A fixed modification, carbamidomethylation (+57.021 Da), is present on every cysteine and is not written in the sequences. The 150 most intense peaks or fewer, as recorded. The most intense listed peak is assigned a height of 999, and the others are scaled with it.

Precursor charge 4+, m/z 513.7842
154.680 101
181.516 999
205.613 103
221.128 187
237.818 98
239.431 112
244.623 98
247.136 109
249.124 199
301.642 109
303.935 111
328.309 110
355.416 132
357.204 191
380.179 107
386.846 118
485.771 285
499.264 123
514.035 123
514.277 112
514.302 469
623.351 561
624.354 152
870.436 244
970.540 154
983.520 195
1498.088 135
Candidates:
1. TFLHELELVFTVPHLEK: good, 90%
Modifications: none | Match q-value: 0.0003 | From protein: Uncharacterized protein (CHLRE_02g142126v5, A8JDK1) | Protein positions: 85-101 | Species: Chlamydomonas reinhardtii | Observed mass: 2051.108 Da | Stretches of unproven order: T1-F2, L3-H4, E5-E7, F10-V12, P13-K17
What each peak is: 623.351 (y5), 970.540 (y8), 485.771 (y8^2+), 357.204 (y9^3+), 249.124 (b2), 499.264 (b4), 870.436 (b7), 983.520 (b8), 221.128 (a2), 624.354 (y5 isotope)

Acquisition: Organism of origin: Chlamydomonas reinhardtii. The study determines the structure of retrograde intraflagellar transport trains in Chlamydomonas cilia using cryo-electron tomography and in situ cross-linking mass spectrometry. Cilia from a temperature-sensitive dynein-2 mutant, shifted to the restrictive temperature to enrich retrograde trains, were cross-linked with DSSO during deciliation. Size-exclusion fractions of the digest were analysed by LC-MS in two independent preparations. Recorded for this sample: strain: CC-4422 (dhc1b-3, mt+); genotype: dhc1b-3 temperature-sensitive dynein-2 heavy chain mutant; material: cilia; treatment: 34 °C for 10 hours, in situ DSSO cross-linking; medium: Tris-acetate-phosphate (TAP); extract: DSSO cross-linked peptides, size exclusion chromatography fraction; fraction: SEC B2. Protein digestion was performed with trypsin. What were the spectra measured on? Orbitrap Eclipse.